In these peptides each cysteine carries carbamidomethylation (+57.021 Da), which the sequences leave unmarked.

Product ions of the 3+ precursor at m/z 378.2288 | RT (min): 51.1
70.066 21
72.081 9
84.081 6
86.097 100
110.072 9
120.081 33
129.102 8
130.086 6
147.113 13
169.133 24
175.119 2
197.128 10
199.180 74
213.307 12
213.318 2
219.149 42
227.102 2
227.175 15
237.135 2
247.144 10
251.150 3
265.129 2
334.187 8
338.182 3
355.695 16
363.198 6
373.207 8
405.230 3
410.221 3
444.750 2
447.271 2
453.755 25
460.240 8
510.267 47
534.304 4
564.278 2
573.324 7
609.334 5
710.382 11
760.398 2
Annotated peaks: y1 (147.113); y3 (373.207); y4 (460.240); y5 (573.324); y6 (710.382); y6 2+ (355.695); y7 2+ (405.230); y8 2+ (453.755); b2 (227.175); y1-H2O (129.102); y1-NH3 (130.086); y8-H2O 2+ (444.750); a2 (199.180); int. PV-CO (169.133); int. PV (197.128); int. PE (227.102); int. VH (237.135); int. HL (251.150); int. PVH (334.187); int. HLS (338.182); int. IPVH (447.271); int. PVHLS (534.304); imm P (70.066); imm V (72.081); imm K-NH3 (84.081); imm L/I (86.097); imm H (110.072)
Possible sequences:
1. LIPVHLSPEK (prob. 0.99)
Mass error: -0.5 ppm | Intensity explained: 70% | Protein: Aminotransferase class I/classII large domain-containing protein (CNAG_01865, J9VXD3) | Position in protein: 265-274 | Protein's organism: Cryptococcus neoformans | Order taken from the database: P8-E9

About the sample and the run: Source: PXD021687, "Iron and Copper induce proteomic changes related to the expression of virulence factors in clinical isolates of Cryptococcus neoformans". The specimen is from Cryptococcus neoformans VNI. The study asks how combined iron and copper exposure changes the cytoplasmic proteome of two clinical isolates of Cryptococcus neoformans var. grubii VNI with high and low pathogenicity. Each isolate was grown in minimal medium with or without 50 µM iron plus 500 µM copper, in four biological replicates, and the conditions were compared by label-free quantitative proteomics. Conditions of this sample: strain: clinical isolate 2807 (VNI); material: cytoplasmic protein extract of yeast cells; medium: minimal medium. Proteolysis was carried out with trypsin. What were the spectra measured on? Q Exactive HF.